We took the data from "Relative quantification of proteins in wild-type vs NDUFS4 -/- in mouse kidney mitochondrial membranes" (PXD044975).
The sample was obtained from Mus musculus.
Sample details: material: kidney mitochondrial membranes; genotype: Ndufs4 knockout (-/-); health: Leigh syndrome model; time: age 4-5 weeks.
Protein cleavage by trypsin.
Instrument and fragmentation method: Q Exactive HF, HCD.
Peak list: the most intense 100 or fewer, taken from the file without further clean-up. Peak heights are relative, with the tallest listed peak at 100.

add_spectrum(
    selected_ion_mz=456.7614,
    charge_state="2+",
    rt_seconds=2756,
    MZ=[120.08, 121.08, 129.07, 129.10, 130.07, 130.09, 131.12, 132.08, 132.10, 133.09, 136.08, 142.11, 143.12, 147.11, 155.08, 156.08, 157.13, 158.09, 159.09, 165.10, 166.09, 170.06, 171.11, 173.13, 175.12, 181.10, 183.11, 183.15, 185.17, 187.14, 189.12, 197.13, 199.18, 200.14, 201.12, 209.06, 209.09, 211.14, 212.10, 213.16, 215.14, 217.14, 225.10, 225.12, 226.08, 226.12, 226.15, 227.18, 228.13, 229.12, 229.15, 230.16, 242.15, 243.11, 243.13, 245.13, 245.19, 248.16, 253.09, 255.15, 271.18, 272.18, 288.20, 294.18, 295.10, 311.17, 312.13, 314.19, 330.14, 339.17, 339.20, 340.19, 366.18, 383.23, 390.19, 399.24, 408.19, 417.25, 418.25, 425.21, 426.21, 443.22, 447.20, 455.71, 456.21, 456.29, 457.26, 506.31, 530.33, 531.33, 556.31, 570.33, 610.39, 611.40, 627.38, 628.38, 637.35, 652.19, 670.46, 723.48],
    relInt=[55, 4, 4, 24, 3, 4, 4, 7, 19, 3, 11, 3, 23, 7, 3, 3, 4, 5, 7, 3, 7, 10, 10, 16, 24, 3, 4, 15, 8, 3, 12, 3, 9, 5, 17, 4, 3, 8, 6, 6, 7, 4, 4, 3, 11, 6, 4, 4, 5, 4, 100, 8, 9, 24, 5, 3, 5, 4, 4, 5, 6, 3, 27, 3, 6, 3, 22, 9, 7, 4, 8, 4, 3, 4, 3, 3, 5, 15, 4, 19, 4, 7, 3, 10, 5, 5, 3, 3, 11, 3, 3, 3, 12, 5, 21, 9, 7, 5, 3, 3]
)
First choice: LGASNLPAGI
Estimated confidence: very likely, 90%
Modifications: none
Elemental formula: C40H69N11O13
Theoretical neutral mass: 911.5076 Da
Error: +0.7 ppm
Share of listed intensity explained: 13%
Bond coverage: 6 of 9
Neutral mass: 911.508 Da
Peptide ends: one end was not made by the enzyme
Annotated peaks:
132.10	y1+
189.12	y2+
171.11	b2+
242.15	b3+
443.22	b5+
556.31	b6+
339.20	y4-H2O+
311.17	b4-H2O+
425.21	b5-H2O+
143.12	a2+